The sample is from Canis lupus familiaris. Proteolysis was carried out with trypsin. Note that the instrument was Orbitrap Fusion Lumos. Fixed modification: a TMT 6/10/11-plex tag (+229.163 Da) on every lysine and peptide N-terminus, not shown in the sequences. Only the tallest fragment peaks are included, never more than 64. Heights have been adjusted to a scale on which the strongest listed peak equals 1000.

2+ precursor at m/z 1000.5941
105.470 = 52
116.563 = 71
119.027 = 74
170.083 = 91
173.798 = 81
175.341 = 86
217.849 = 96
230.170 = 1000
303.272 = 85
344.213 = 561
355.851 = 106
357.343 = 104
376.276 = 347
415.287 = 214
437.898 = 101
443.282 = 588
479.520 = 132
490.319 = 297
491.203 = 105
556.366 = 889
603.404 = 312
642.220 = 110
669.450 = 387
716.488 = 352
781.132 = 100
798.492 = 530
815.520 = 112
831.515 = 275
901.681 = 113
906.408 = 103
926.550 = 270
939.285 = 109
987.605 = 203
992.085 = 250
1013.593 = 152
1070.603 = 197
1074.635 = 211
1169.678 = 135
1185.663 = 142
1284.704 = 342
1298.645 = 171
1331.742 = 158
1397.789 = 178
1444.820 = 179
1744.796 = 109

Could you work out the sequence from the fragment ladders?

The precursor is at m/z 1000.5941, its charge is 2+, and its neutral mass is 1999.174 Da.

With water plus a proton (19.018) as the starting point, the y ladder from the C-terminus reads:
y1 376.276: +357.258 = K(+229.16)
y2 490.319: +114.043 = N
y3 603.404: +113.085 = L/I
y4 716.488: +113.084 = L/I
y5 831.515: +115.027 = D
y(n) 987.605: +156.090 = perhaps R, or G + V (order unknown)
y(n) 1074.635: +87.030 = S
y(n) 1331.742: +257.107 = perhaps A + W, or E + Q (order unknown)
y(n) 1444.820: +113.078 = L/I
The gap from the last y ion to the whole peptide (MH+) is 555.36, which corresponds to a stretch that the mass alone does not identify

From the N-terminus, the b series, with one proton (1.007) as its origin:
b1 344.213: +343.206 = N with the terminal +229.16
b2 443.282: +99.069 = V
b3 556.366: +113.084 = L/I
b4 669.450: +113.084 = L/I
b5 798.492: +129.042 = E
b6 926.550: +128.058 = Q
b7 1013.593: +87.043 = S
b8 1070.603: +57.010 = G
b9 1169.678: +99.075 = V
b10 1284.704: +115.026 = D
b11 1397.789: +113.085 = L/I
Subtract the last b ion from the whole peptide (MH+, less water): 584.38 = a stretch that the mass alone does not identify

The match is the peptide NVLLEQSGVDILNK. Its calculated mass is 1999.172 Da. These steps cannot tell L from I.

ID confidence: confident
Fragment matches:
- 230.170: cleaved tag
- 344.213: b1
- 376.276: y1
- 415.287: a2
- 443.282: b2
- 490.319: y2
- 556.366: b3
- 603.404: y3
- 669.450: b4
- 716.488: y4
- 798.492: b5
- 831.515: y5
- 926.550: b6
- 987.605: y7
- 992.085: precursor-NH3 2+
- 1013.593: b7
- 1070.603: b8
- 1074.635: y8
- 1169.678: b9
- 1185.663: y9-NH3
- 1284.704: b10
- 1331.742: y10
- 1397.789: b11
- 1444.820: y11